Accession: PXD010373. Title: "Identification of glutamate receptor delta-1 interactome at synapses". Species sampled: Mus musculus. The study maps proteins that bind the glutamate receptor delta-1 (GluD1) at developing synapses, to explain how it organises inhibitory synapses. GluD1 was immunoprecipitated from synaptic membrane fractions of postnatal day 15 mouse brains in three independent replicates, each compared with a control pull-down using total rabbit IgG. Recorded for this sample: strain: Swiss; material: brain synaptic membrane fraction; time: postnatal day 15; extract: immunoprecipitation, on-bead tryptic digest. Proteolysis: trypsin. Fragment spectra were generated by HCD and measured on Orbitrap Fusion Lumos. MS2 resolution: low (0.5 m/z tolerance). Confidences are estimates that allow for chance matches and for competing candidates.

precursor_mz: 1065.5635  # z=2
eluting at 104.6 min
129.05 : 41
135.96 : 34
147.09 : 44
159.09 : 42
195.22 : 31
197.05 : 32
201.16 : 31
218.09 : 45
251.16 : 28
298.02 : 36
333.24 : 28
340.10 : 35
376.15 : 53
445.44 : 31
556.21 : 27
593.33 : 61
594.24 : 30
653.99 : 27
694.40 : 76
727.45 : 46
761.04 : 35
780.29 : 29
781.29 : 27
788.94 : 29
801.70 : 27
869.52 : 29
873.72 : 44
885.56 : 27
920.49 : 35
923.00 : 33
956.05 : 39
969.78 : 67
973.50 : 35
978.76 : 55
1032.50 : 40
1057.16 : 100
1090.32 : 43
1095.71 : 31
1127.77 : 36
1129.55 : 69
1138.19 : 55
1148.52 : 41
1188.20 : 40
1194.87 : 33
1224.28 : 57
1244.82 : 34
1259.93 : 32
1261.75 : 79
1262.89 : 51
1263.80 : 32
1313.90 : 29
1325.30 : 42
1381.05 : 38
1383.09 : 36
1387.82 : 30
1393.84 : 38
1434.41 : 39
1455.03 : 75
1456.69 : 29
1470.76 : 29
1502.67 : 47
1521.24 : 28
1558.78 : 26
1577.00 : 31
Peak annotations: y1 = 147.09 | y2 = 218.09 | y3 = 333.24 | y5 = 593.33 | y6 = 694.40 | y8 = 920.49 | y10 = 1148.52 | y11 = 1261.75 | b7 = 869.52 | b9 = 1095.71 | y1-18 = 129.05 | b6-18 = 780.29 | Y immonium = 135.96 | y5+i = 594.24 | y11+i = 1262.89
ID: KEVYFMAIIDILTPYDAK (99%)
Chemical formula: C101H156N20O28S
Explained intensity: 25%
Source protein: Phosphatidylinositol 5-phosphate 4-kinase type-2 beta (Pip4k2b, Q80XI4)
Order taken from the database: K1-A7, P14-Y15